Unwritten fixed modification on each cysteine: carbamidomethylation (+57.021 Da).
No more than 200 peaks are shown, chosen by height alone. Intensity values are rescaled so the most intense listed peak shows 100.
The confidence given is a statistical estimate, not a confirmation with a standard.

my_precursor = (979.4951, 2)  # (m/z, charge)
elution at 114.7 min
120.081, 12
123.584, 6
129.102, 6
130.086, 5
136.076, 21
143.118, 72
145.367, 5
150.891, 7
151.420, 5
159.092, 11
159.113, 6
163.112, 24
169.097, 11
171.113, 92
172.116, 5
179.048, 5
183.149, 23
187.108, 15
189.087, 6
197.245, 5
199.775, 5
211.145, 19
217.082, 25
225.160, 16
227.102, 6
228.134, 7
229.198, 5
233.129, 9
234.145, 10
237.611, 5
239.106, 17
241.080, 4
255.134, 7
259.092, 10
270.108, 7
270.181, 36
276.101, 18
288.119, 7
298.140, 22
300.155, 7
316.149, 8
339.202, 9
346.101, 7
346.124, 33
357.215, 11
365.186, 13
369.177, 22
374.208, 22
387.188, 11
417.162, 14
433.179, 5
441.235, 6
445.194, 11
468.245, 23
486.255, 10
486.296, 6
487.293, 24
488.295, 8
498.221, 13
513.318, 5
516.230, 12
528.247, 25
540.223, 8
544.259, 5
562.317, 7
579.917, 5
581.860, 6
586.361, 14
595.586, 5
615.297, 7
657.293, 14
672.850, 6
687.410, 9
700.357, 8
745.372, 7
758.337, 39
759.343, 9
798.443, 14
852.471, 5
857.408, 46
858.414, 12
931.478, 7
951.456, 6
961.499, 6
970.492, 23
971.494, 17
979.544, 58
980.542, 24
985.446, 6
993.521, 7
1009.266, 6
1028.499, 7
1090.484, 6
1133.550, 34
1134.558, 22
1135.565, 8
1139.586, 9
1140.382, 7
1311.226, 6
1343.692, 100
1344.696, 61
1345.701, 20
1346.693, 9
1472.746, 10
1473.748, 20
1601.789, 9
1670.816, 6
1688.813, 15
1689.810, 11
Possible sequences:
1. AVVSEEPIYIVTEYMSK (confidence 0.99)
Mods: none
Share of listed intensity explained: 66%
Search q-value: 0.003
Protein: Proto-oncogene tyrosine-protein kinase Src (SRC, P12931)
Protein positions: 330-346
Species: Homo sapiens
Precursor neutral mass: 1956.976 Da
Peptide ends: one end was not made by the enzyme
Residues whose order the peaks leave open: A1-V2, P7-I8, S16-K17
Explained peaks:
ion	m/z
y2	234.15
y3	365.19
y4	528.25
y5	657.29
y6	758.34
y7	857.41
y8	970.49
y9	1133.55
y11	1343.69
y12	1472.75
y13	1601.79
y14	1688.81
b2	171.11
b3	270.18
b4	357.22
b5	486.26
b6	615.30
y1-H2O	129.10
y1-NH3	130.09
y14-H2O	1670.82
b4-H2O	339.20
b5-H2O	468.25
a2	143.12
int(VS-CO)	159.11
int(VS-H2O)	169.10
int(PI-CO)	183.15
int(VS)	187.11
int(SE-CO)	189.09
int(PI)	211.15
int(SE)	217.08
int(EP)	227.10
int(EE-H2O)	241.08
int(EE)	259.09
int(VSE-H2O)	298.14
int(VSE)	316.15
int(SEE)	346.12
int(PIY)	374.21
int(VSEE)	445.19
int(PIYI)	487.29
int(PIYIV)	586.36
int(PIYIVT)	687.41
Y immonium	136.08
b2+i	172.12
int(PIYI)+i	488.30
y6+i	759.34
y7+i	858.41
y8+i	971.49
y9+i	1134.56
y9+2i	1135.57
y11+i	1344.70
y11+2i	1345.70
y14+i	1689.81

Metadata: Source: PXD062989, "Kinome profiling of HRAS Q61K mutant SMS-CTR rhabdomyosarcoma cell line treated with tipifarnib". The biological material was derived from Homo sapiens. Peptides were generated by digestion with trypsin. Data were collected with HCD fragmentation on Q Exactive HF.